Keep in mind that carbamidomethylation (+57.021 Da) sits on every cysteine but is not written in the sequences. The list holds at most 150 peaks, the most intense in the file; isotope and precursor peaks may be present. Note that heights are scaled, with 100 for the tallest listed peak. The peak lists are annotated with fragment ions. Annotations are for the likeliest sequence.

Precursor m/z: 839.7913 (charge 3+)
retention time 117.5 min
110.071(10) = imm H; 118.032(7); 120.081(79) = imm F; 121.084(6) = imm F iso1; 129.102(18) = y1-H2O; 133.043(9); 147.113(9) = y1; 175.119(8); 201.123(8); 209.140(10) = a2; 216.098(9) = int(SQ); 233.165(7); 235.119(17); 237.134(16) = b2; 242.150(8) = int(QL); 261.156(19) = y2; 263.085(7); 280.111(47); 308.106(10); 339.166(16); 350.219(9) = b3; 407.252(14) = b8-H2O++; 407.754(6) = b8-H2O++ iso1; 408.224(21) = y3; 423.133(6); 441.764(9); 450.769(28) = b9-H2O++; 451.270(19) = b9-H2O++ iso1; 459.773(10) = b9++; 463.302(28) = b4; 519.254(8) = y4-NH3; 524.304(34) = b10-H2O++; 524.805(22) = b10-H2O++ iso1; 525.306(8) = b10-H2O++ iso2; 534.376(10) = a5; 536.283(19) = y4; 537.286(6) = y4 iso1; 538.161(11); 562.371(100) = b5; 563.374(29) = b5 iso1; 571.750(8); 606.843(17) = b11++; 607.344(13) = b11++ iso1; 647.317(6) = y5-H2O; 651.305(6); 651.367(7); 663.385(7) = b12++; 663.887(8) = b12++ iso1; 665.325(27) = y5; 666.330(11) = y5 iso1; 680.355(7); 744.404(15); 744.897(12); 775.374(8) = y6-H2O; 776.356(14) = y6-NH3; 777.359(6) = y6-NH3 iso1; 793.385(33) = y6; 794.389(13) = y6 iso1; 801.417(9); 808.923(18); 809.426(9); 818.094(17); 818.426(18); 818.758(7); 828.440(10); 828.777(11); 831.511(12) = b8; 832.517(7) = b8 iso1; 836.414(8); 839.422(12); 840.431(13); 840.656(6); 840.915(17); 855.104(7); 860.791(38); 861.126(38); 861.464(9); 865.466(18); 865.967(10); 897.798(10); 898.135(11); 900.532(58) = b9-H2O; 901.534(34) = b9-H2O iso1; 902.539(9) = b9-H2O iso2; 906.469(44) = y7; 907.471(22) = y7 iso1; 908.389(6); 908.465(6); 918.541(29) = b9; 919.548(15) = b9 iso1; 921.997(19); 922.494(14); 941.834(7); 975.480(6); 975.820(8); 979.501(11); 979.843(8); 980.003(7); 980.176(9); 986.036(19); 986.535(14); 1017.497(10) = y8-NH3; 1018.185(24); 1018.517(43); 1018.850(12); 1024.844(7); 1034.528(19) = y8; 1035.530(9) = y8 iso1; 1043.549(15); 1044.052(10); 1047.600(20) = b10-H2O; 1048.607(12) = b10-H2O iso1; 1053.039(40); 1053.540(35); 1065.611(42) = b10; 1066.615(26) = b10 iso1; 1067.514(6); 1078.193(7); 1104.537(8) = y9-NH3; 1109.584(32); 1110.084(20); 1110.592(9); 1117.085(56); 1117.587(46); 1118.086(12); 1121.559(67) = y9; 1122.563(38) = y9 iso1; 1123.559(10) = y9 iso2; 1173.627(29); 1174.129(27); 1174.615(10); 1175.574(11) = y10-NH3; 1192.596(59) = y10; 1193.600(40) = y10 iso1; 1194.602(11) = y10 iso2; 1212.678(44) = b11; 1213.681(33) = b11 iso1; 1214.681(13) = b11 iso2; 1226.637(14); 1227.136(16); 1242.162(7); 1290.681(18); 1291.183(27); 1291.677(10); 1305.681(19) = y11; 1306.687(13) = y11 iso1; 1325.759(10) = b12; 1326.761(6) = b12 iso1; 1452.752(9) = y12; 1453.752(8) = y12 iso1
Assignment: HVLLVPTASFFIASQLQEQFNK - confident
Modifications: none; Calculated monoisotopic mass: 2516.3427 Da; Precursor mass error: +3.7 ppm; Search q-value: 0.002; Taxon: Saccharomyces cerevisiae; Precursor neutral mass: 2516.352 Da; Stretches of unproven order: H1-V2, P6-A8

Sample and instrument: The origin of the sample is Saccharomyces cerevisiae. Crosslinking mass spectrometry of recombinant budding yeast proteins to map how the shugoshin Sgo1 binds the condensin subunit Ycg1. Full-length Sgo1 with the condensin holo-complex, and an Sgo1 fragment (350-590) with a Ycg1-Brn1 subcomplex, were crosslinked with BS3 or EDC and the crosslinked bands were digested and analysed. Sample conditions: material: recombinant full-length Sgo1 with condensin holo-complex; treatment: BS3 crosslinking; extract: gel band, GluC then trypsin digest. Digestion of the proteins employed trypsin. These spectra were measured on Orbitrap Fusion Lumos.